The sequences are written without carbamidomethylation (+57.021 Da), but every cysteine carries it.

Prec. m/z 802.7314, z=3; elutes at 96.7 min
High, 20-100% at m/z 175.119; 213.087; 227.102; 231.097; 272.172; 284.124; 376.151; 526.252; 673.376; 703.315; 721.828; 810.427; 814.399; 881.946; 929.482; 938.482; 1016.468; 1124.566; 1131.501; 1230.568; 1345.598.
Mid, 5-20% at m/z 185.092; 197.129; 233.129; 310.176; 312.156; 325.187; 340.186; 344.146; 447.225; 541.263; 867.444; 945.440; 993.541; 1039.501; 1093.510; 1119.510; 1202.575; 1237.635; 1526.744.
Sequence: GMNDLLPGEIEIWQHVEAQAR
Assignment confidence: 90%
Calculated mass: 2405.1798 Da | Precursor mass error: -3.1 ppm | Bond coverage: 7 of 20 | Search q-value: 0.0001 | Protein's organism: Myxococcus xanthus | Observed mass: 2405.172 Da | Residues the ladder does not order: G1-L6, P7-E11, V16-A20
Peak identities:
- y1+, 175.12
- int(PGE), 284.12
- int(PGEIE), 526.25
- y6+, 673.38
- y7+, 810.43
- y15++, 881.95
- y16-H2O++, 929.48
- y8+, 938.48
- y9+, 1124.57
- y10+, 1237.64
Probable co-eluting peptide: YPDVDAMLEDFYK/2 at m/z 803.36, with y2+ 310.18, b3+ 376.15, y6+ 814.40, y7+ 945.44, y9+ 1131.50, y10+ 1230.57, y11+ 1345.60

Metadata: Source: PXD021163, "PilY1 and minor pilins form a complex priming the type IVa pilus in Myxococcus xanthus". The sample material stems from Myxococcus xanthus DK 1622. The proteins underwent trypsin digestion. Instrument for these spectra: Q Exactive.